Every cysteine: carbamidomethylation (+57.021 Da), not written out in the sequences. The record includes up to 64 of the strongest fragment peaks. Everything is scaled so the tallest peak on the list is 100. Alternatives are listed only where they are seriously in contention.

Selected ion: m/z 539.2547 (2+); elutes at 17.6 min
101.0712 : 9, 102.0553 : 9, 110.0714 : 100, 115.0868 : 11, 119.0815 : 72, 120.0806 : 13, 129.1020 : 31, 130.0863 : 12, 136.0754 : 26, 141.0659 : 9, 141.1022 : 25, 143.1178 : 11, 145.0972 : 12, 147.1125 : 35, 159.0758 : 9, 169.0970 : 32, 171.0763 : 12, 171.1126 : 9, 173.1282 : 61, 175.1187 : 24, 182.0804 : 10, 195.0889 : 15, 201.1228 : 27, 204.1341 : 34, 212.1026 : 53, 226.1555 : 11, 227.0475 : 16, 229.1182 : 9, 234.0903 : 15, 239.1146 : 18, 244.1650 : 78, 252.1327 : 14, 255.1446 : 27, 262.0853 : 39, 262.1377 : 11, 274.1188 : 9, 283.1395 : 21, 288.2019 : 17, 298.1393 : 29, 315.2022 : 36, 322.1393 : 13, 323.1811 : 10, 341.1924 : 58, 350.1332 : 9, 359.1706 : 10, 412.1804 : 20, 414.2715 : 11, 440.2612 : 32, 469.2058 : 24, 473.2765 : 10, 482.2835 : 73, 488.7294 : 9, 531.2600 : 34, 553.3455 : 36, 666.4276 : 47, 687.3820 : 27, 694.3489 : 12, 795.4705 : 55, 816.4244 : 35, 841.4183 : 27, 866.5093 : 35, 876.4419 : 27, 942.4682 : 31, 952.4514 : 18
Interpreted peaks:
y1: 147.1125
y2: 244.1650
y3: 315.2022
y4: 414.2715
y6: 687.3820
y7: 816.4244
y8(2+): 488.7294
b2: 262.0853
y1-H2O: 129.1020
y1-NH3: 130.0863
y2-H2O: 226.1555
a2: 234.0903
E immonium: 102.0553
Best match: TCESWVAPK
Est. probability: 99%
Modifications: only the fixed ones | Calculated monoisotopic mass: 1076.4961 Da | Error: -1.1 ppm | Bonds covered: 7 of 8 | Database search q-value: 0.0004 | Order not fixed by the main ion series: S4-W5

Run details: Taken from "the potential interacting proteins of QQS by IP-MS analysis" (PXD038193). Organism: Arabidopsis thaliana. The sample: material: anthers; time: flower stage 12-15; genotype: QQS overexpression (35S:QQS-GFP); extract: anti-GFP immunoprecipitation. The proteins had been digested by trypsin. Precursors were fragmented using HCD; instrument: LTQ.